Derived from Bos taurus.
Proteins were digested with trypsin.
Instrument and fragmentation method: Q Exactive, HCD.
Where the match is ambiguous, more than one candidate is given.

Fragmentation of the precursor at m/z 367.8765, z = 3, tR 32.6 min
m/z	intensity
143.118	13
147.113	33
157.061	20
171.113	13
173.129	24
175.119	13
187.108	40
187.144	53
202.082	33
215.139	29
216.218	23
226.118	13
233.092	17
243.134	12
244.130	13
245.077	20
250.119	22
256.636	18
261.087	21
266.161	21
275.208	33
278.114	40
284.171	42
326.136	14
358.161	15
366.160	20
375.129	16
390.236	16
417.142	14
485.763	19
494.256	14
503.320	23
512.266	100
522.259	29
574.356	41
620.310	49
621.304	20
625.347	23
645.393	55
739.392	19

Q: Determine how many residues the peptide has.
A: Length: 10 residues.

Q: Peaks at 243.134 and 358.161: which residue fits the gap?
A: Difference 115.027, in line with aspartate (D) (residue mass 115.027).

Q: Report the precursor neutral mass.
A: From (m/z − 1.00728) × 3 we get 1100.608 Da.

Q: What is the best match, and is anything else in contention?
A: IEDVAALDKK
Reliability: confident
Also possible: none

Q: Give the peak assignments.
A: 147.113 (y1); 275.208 (y2); 390.236 (y3); 503.320 (y4); 574.356 (y5); 645.393 (y6); 243.134 (b2); 358.161 (b3); 187.108 (y3-17^2); 485.763 (y9-18^2); 215.139 (a2)

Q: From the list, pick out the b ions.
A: b2 and b3.

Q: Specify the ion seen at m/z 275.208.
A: The peak at m/z 275.208 belongs to y2, i.e. the last 2 residues (KK), charge 1+.

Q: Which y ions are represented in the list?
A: y1, y2, y3, y4, y5 and y6.

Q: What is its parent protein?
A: Glycogen phosphorylase, liver form (PYGL, Q0VCM4), residues 716 to 725.